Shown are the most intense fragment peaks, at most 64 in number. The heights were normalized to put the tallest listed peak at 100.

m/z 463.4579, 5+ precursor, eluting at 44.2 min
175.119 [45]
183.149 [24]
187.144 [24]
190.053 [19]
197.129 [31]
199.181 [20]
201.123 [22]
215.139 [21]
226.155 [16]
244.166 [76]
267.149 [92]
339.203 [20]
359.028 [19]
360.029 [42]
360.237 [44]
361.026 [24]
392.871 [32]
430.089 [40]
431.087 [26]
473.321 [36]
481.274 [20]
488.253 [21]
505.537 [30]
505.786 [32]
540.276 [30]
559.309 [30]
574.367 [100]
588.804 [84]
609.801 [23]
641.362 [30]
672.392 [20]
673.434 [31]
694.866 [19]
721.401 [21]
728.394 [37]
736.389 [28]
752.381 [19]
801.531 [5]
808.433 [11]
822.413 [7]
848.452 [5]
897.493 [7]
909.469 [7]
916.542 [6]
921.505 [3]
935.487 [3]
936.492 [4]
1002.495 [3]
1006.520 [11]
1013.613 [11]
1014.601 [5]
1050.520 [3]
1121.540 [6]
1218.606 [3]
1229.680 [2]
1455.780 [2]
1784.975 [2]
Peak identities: 175.119 = y1 | 360.237 = y3 | 473.321 = y4 | 574.367 = y5 | 673.434 = y6 | 801.531 = y7 | 1013.613 = y9 | 1229.680 = y11 | 1455.780 = y13 | 728.394 = y13^2 | 641.362 = y17^3 | 267.149 = a2 | 339.203 = int(PLQ)
Leading candidate: FFPPLQKPESEPDKVTIGKR (prob. 99%)
PTMs: none
Chemical formula: C107H169N27O30
Backbone bonds with an ion: 10 of 19
Species: Mus musculus
Neutral mass: 2312.253 Da
Order not fixed by the main ion series: F1-P3, P4-K7, P8-E9, S10-E11, P12-D13, G18-K19

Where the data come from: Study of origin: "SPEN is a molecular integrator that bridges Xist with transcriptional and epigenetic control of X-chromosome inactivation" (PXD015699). Sample from Mus musculus. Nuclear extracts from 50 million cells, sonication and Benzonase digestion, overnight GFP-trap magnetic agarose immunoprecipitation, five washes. Sample details: material: nuclear extract; extract: GFP-trap immunoprecipitate. Digestion: trypsin. Precursors were fragmented using HCD; instrument: Q Exactive HF-X.